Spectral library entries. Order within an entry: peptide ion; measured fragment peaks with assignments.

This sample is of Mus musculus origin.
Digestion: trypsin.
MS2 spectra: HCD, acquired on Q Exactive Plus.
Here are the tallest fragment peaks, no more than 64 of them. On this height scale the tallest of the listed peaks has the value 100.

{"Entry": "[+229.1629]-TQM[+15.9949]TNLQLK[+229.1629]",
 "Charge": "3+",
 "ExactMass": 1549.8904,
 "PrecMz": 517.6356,
 "masses": [101.071, 108.011, 110.071, 120.081, 136.075, 167.081, 175.118, 185.091, 185.636, 187.144, 188.159, 196.144, 197.128, 230.169, 242.149, 248.180, 273.211, 287.646, 298.173, 299.191, 300.207, 303.222, 330.685, 331.176, 339.691, 340.181, 348.696, 351.674, 358.264, 368.216, 370.264, 376.274, 384.189, 384.678, 393.193, 398.259, 402.199, 415.285, 444.307, 455.767, 459.275, 475.343, 489.358, 490.268, 512.301, 585.353, 587.333, 595.338, 599.407, 600.389, 613.349, 617.416, 619.305, 638.374, 670.367, 686.401, 696.385, 714.395, 730.498, 735.425, 803.389, 821.398, 827.479, 910.528],
 "heights": [8, 4, 12, 11, 5, 5, 4, 4, 10, 7, 5, 5, 12, 71, 8, 31, 4, 11, 10, 16, 10, 6, 4, 6, 8, 4, 6, 11, 4, 5, 7, 100, 4, 6, 10, 19, 4, 4, 4, 10, 4, 7, 53, 5, 23, 4, 13, 9, 4, 19, 16, 27, 5, 4, 7, 11, 18, 16, 9, 11, 4, 4, 5, 4],
 "ann": ["imm(Q)", "", "", "", "", "", "", "", "", "", "", "", "", "tag ion", "", "", "", "", "", "", "", "a1", "", "", "", "", "", "", "y1-18", "", "", "y1", "", "", "", "", "", "", "", "", "b2", "", "y2", "", "", "", "", "", "y3-18", "y3-17", "", "y3", "", "", "", "", "", "", "y4", "", "b5-18", "b5", "", ""]}
Chance of being right: 0.99

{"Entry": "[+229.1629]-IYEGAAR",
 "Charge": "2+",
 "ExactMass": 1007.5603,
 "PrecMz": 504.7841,
 "masses": [102.055, 110.071, 112.087, 113.071, 114.066, 115.087, 116.071, 120.080, 136.075, 157.108, 158.092, 159.133, 173.149, 175.118, 175.156, 176.159, 186.123, 186.153, 188.159, 202.106, 229.129, 230.169, 237.122, 245.180, 246.154, 247.196, 248.179, 258.107, 262.183, 262.206, 265.117, 274.150, 274.206, 293.111, 300.165, 315.259, 343.253, 350.133, 357.185, 364.728, 374.213, 376.275, 402.253, 413.269, 423.258, 441.262, 446.291, 473.310, 487.304, 489.355, 495.778, 560.394, 607.360, 635.358, 666.315, 692.380, 735.421, 763.414, 779.403, 786.366, 833.410, 834.443, 850.441, 851.435],
 "heights": [4, 7, 8, 2, 5, 6, 5, 3, 15, 4, 18, 2, 5, 54, 6, 8, 2, 6, 10, 3, 10, 100, 4, 9, 2, 3, 5, 2, 2, 4, 4, 2, 2, 4, 2, 10, 16, 4, 2, 4, 24, 21, 2, 2, 4, 2, 3, 12, 8, 3, 2, 4, 4, 10, 12, 21, 7, 12, 6, 3, 2, 5, 6, 18],
 "ann": ["imm(E)", "", "imm(R-17)", "", "", "", "", "", "imm(Y)", "y1-18", "y1-17", "", "", "y1", "", "", "", "", "", "", "y2-17", "tag ion", "", "", "y2", "", "", "int. EGA", "", "", "", "", "", "", "y3-17", "a1", "b1", "int. YEG", "y4-17", "", "y4", "", "", "", "", "", "", "", "", "", "parent-18^2", "", "a3", "b3", "y6", "b4", "a5", "b5", "", "", "", "", "", ""]}
Chance of being right: 0.95

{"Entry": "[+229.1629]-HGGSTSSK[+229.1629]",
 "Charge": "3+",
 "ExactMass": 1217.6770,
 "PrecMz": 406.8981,
 "masses": [107.967, 110.071, 140.958, 143.081, 153.066, 156.948, 158.963, 160.079, 160.128, 164.920, 170.120, 171.076, 173.149, 175.118, 176.159, 184.118, 188.159, 198.631, 199.479, 208.485, 212.628, 227.141, 229.490, 230.169, 241.138, 247.196, 248.084, 248.180, 262.207, 263.191, 270.657, 275.649, 284.654, 292.206, 293.933, 307.216, 311.944, 312.907, 322.909, 329.927, 333.244, 339.233, 353.899, 354.884, 367.228, 371.910, 372.897, 374.277, 376.274, 389.265, 389.290, 424.249, 463.306, 481.270, 540.308, 550.292, 550.337, 568.301, 584.501],
 "heights": [2, 5, 2, 1, 2, 5, 8, 1, 2, 3, 5, 3, 2, 3, 5, 9, 5, 5, 5, 3, 6, 3, 4, 100, 9, 3, 2, 62, 4, 13, 4, 5, 2, 14, 5, 3, 9, 1, 2, 2, 2, 2, 4, 14, 4, 5, 4, 7, 11, 2, 33, 3, 10, 7, 2, 2, 7, 3, 2],
 "ann": ["", "imm(H)", "", "", "", "", "", "", "", "", "", "", "", "", "", "b1^2", "", "", "", "", "b2^2", "", "", "tag ion", "b3^2", "", "", "", "", "", "", "b4-18^2", "b4^2", "", "", "", "", "", "", "", "", "a1", "", "", "b1", "", "", "", "y1", "", "", "b2", "y2", "b3", "a4", "b4-18", "y3", "b4", ""]}
Chance of being right: 0.99

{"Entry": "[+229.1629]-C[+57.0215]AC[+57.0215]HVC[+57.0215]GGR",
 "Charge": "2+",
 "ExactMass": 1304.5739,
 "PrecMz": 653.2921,
 "masses": [107.967, 110.071, 112.087, 114.891, 118.972, 123.941, 132.987, 133.982, 156.948, 164.920, 175.119, 176.159, 192.944, 230.169, 248.180, 250.902, 277.921, 356.890, 362.205, 365.669, 367.834, 369.831, 371.923, 374.903, 379.666, 387.843, 390.199, 429.200, 434.802, 436.798, 438.835, 449.192, 451.780, 454.806, 461.237, 469.792, 476.793, 496.799, 548.259, 568.733, 593.273, 607.785, 608.289, 621.267, 623.276, 631.485, 644.779, 685.317, 703.967, 730.332, 758.324, 916.385, 1076.409, 1148.454, 1150.453],
 "heights": [100, 10, 2, 2, 6, 3, 5, 2, 3, 3, 7, 2, 7, 15, 2, 2, 3, 2, 3, 3, 3, 10, 2, 2, 7, 3, 9, 2, 7, 14, 2, 2, 7, 3, 2, 11, 2, 2, 2, 2, 3, 2, 2, 10, 2, 2, 3, 2, 2, 2, 7, 3, 2, 10, 7],
 "ann": ["", "imm(H)", "imm(R-17)", "", "", "", "", "", "", "", "y1", "", "", "tag ion", "", "", "", "", "a1", "", "", "", "", "", "b4^2", "", "b1", "b5^2", "", "", "", "y4", "", "", "b2", "", "", "", "y5", "", "a3", "", "", "b3", "", "", "parent-17^2", "y6", "", "a4", "b4", "y8", "", "", ""]}
Chance of being right: 0.99

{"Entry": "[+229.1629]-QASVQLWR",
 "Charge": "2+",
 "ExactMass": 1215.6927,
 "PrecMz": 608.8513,
 "masses": [101.071, 107.967, 110.071, 112.087, 115.086, 116.070, 120.081, 136.075, 141.102, 158.092, 159.091, 164.920, 169.096, 173.149, 174.054, 175.118, 176.159, 186.152, 188.159, 230.169, 246.155, 247.195, 248.180, 252.108, 262.660, 276.657, 301.242, 317.200, 320.172, 330.232, 343.253, 344.170, 344.212, 358.227, 376.274, 377.236, 387.254, 401.287, 415.248, 429.263, 430.286, 471.312, 482.288, 500.280, 516.294, 560.276, 577.367, 577.811, 588.359, 588.694, 615.362, 616.367, 681.895, 704.411, 743.422, 744.424, 778.382, 803.474, 804.973, 857.508, 860.476, 1059.566, 1060.571, 1062.579],
 "heights": [7, 18, 71, 7, 7, 5, 19, 29, 6, 15, 21, 5, 6, 7, 6, 55, 7, 6, 10, 100, 11, 5, 71, 6, 11, 6, 5, 7, 6, 8, 6, 8, 9, 15, 17, 6, 5, 7, 13, 6, 14, 9, 9, 6, 7, 18, 8, 15, 21, 22, 8, 10, 6, 7, 11, 14, 5, 6, 6, 8, 8, 9, 28, 17],
 "ann": ["imm(Q)", "", "", "imm(R-17)", "", "", "", "", "", "y1-17", "imm(W)", "", "", "", "", "y1", "", "", "", "tag ion", "", "", "", "", "", "", "", "", "", "a1", "", "y2-17", "", "b1", "", "", "", "", "", "b2", "", "", "", "", "b3", "", "", "", "", "", "b4", "", "", "", "b5", "", "", "", "", "", "", "", "", ""]}
Chance of being right: 0.98